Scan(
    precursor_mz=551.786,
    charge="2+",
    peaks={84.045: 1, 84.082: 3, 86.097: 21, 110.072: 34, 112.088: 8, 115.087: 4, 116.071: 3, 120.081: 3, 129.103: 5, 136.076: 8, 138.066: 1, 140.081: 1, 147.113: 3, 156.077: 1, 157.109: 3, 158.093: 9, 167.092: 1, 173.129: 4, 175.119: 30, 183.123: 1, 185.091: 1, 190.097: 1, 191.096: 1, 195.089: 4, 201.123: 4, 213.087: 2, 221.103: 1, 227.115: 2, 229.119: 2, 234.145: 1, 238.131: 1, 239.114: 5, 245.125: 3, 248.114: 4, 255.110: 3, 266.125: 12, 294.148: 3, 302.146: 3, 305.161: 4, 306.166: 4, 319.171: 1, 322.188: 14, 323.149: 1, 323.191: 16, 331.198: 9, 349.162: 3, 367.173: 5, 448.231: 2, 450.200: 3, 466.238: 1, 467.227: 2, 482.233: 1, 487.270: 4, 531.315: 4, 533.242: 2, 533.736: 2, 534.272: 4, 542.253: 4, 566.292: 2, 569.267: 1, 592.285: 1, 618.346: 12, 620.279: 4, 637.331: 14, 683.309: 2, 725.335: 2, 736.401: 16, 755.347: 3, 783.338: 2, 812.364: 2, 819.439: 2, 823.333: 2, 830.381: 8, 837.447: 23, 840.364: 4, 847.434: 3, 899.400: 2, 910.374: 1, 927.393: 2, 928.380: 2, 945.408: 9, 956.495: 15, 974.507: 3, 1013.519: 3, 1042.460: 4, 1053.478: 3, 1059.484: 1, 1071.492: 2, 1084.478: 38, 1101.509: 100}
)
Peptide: AGHTVAVYER (0.99)
Modifications: none
Molecular formula: C48H75N15O15
Share of listed intensity explained: 36%
Backbone bonds with an ion: 7 of 9
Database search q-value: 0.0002
Protein match: Glutamate synthase (NADPH) small chain (gltB2, A0ABY3Z900)
Protein positions: 166-175
Organism: Streptomyces rimosus
Peak annotations: imm(E-H2O) = 84.045; imm(H) = 110.072; imm(R-NH3) = 112.088; imm(Y) = 136.076; y1-H2O = 157.109; y1-NH3 = 158.093; y1 = 175.119; a3 = 238.131; b3-H2O = 248.114; b3 = 266.125; y5^2+ = 319.171; b4-H2O = 349.162; b4 = 367.173; b5-H2O = 448.231; y3-NH3 = 450.200; b5 = 466.238; y3 = 467.227; y4 = 566.292; y5 = 637.331; y6 = 736.401; y7-H2O = 819.439; y7 = 837.447; y8-H2O = 956.495; y8 = 974.507; y9-H2O = 1013.519

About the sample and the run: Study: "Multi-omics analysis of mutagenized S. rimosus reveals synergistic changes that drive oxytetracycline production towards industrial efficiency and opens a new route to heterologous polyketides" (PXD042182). The sample originates from Streptomyces rimosus subsp. rimosus. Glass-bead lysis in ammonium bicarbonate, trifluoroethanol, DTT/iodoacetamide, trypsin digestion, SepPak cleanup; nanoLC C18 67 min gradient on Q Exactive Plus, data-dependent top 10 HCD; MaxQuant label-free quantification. Sample details: material: cells. The protease here was trypsin. The software merged each recognised isotope cluster into one peak at charge 1.